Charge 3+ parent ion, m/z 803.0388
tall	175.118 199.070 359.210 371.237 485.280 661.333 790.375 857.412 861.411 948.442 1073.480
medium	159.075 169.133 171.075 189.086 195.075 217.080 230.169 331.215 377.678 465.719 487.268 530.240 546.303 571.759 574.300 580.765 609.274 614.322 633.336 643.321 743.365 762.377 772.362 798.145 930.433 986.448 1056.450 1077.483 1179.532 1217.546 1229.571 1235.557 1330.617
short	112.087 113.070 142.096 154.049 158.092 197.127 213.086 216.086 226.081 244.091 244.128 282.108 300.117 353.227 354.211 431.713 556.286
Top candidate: [+229.1629]-EQSSEASETGVSENEENPVR, 0.99
Modified residues: a TMT 6/10/11-plex tag on the N-terminus | Intensity explained: 85% | Measured neutral mass: 2406.095 Da
Fragment annotation: y_1 175.118, y_3 371.237, y_4 485.280, y_5 614.322, y_6 743.365, y_7 857.412, y_8 986.448, y_9 1073.480, y_11 1229.571, y_12 1330.617, b_1 359.210, b_2 487.268, b_3 574.300, b_4 661.333, b_5 790.375, b_6 861.411, b_7 948.442, b_8 1077.483, b_10 1235.557, y_1-NH3 158.092, y_3-H2O 353.227, y_3-NH3 354.211, y_9-NH3 1056.450, b_3-H2O 556.286, b_4-H2O 643.321, b_5-H2O 772.362, b_7-H2O 930.433, b_10-H2O 1217.546, a_1 331.215, a_3 546.303, a_4 633.336, a_5 762.377, internal AS 159.075, internal PV-CO 169.133, internal SE-CO 189.086, internal PV 197.127, internal SE-H2O 199.070, internal SE 217.080, internal EN-H2O 226.081, internal EN 244.091, internal GVS 244.128, immonium R-NH3 112.087, cleaved tag 230.169

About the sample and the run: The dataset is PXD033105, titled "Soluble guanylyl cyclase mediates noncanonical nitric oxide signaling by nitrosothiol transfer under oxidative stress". Species listed for the study: Mus musculus and Rattus norvegicus. Proteolysis: trypsin. The instrument in this experiment was Q Exactive HF.